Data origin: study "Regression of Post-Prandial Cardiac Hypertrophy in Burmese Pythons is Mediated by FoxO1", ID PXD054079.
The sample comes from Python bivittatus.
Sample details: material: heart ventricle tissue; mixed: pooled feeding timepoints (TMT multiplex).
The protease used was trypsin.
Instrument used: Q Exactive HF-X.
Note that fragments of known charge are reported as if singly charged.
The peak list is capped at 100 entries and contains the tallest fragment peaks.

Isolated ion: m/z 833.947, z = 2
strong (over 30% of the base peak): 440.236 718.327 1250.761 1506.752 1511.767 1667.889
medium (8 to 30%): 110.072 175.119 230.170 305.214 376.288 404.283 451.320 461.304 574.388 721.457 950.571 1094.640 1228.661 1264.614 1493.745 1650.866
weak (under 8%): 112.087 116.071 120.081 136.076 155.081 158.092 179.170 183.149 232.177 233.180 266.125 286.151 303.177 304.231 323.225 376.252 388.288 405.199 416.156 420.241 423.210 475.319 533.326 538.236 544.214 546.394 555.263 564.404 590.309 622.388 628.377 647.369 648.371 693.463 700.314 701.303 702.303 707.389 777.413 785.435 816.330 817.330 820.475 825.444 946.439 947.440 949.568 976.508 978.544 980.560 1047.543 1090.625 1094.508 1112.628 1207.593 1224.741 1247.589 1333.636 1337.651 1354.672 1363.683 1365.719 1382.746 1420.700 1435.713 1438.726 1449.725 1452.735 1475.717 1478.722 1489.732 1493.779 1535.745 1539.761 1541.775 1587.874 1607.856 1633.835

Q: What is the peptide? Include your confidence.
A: (tmtpro)-VGLFLDYDHQR
Assignment confidence: 99%

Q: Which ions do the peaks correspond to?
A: Imm-H 110.072, Imm-R-NH3 112.087, Imm-F 120.081, Imm-Y 136.076, y1-NH3 158.092, y1 175.119, y2-NH3 286.151, y2 303.177, intact tag 305.214, a1 376.288, b1 404.283, internal-YDH 416.156, y3-NH3 423.210, y3 440.236, b2 461.304, y4-NH3 538.236, internal-YDHQ 544.214, a3 546.394, y4 555.263, b3 574.388, a4 693.463, y5-H2O 700.314, y5-NH3 701.303, y5 718.327, b4 721.457, y6-NH3 816.330, y7 946.439, b6 949.568, b7 1112.628

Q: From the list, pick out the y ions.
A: y1, y2, y3, y4, y5 and y7.